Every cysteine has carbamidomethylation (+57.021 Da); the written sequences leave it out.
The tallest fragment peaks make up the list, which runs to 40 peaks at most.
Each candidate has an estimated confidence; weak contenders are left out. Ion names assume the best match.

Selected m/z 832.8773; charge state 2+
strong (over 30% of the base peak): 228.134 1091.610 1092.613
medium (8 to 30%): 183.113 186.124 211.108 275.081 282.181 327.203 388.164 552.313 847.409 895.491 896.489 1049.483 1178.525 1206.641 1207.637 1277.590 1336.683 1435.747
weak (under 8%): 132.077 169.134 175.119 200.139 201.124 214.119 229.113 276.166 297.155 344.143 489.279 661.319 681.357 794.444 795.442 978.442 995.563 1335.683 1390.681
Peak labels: y1+ 175.119, b2+ 275.081, y2+ 276.166, b3+ 388.164, y4+ 489.279, y6+ 661.319, y7+ 847.409, y8+ 978.442, y9+ 1049.483, y10+ 1178.525, y11+ 1277.590, y12+ 1390.681
Peptide call: NCIVEAMWGDVNTR (prob. 0.99)
Modifications: only the fixed ones | Theoretical neutral mass: 1663.7447 Da | Matched intensity: 18% | Bond coverage: 10 of 13 | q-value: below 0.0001 | Protein match: Ubiquinol-cytochrome c reductase complex assembly factor 1 (Uqcc1, Q9VRZ7) | Taxon: Drosophila melanogaster | Neutral mass: 1663.740 Da | Residues the ladder does not order: N1-C2, G9-D10, V11-N12

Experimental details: Sample source (organism): Drosophila melanogaster. Cleaved with trypsin. Instrument = Q Exactive HF; fragmentation = HCD.